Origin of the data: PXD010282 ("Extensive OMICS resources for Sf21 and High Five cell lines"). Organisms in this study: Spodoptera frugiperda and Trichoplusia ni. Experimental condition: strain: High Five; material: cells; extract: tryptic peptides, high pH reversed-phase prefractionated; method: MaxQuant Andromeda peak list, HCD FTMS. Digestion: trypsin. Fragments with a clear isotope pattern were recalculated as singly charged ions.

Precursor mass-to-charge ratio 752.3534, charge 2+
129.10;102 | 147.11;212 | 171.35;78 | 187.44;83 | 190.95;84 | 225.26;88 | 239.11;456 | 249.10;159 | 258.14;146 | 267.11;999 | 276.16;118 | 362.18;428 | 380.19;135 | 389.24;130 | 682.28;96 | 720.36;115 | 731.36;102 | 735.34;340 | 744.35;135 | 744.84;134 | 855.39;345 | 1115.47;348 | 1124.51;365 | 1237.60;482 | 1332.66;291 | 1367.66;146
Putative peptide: HELSTSEAMELEK
Chance of being right: 0.99
Modifications: none; Elemental formula: C62H102N16O25S; Error: -0.0 ppm; Matched intensity: 74%; Cleavages seen: 7 of 12; Source protein: Nucleoprotein TPR (LOC113495827, A0A7E5VQQ7); Residues: 641-653; Species: Trichoplusia ni
Matched peaks:
* 129.10 = y(1)-H2O
* 147.11 = y(1)
* 239.11 = a(2)
* 249.10 = b(2)-H2O
* 258.14 = y(2)-H2O
* 267.11 = b(2)
* 276.16 = y(2)
* 362.18 = b(3)-H2O
* 380.19 = b(3)
* 389.24 = y(3)
* 720.36 = y(6)
* 855.39 = b(8)
* 1115.47 = b(10)
* 1124.51 = y(10)
* 1237.60 = y(11)